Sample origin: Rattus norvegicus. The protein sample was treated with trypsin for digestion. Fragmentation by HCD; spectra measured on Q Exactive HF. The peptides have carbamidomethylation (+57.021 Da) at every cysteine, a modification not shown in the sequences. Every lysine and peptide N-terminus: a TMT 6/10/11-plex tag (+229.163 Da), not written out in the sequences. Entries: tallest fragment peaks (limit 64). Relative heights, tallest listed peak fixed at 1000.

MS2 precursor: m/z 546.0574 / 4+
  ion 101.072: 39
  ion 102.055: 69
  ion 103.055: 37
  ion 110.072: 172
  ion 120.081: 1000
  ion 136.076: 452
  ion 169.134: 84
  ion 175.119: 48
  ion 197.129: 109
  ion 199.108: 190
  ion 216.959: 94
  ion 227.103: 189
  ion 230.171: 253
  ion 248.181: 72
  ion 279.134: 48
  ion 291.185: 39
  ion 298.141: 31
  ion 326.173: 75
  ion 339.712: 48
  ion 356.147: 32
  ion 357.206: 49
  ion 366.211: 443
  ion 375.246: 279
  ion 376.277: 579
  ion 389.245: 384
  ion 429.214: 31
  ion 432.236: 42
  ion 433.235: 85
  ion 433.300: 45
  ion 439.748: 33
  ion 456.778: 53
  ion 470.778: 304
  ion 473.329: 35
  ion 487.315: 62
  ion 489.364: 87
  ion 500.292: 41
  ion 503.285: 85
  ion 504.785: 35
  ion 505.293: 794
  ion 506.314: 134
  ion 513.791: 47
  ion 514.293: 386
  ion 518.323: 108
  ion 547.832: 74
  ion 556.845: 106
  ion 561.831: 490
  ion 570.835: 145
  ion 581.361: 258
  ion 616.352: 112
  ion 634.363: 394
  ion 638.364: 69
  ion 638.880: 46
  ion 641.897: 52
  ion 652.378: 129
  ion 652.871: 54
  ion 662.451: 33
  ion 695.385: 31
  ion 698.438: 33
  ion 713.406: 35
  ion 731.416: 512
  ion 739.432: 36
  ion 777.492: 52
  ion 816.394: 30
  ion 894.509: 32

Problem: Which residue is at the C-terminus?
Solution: K = lysine.

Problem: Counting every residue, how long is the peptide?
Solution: It has 14 residues.

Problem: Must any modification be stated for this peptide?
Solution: None to report.

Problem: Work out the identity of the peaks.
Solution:
y1	376.277
y3	634.363
y4	731.416
y4²⁺	366.211
y5²⁺	439.748
b3	581.361
b3²⁺	291.185
b4²⁺	339.712
b5	777.492
b5²⁺	389.245
b6²⁺	470.778
b7²⁺	514.293
b8²⁺	570.835
y2-H2O	487.315
y3-H2O	616.352
y4-H2O	713.406
y4-H2O²⁺	357.206
b7-H2O²⁺	505.293
b8-H2O²⁺	561.831
internal-PV-CO	169.134
internal-PV	197.129
internal-PE-CO	199.108
internal-PE	227.103
internal-PEE	356.147
imm. E	102.055
imm. H	110.072
imm. F	120.081
imm. Y	136.076
tag ion	230.171

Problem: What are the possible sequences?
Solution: ITHPVYSLYFPEEK
Match confidence: 99%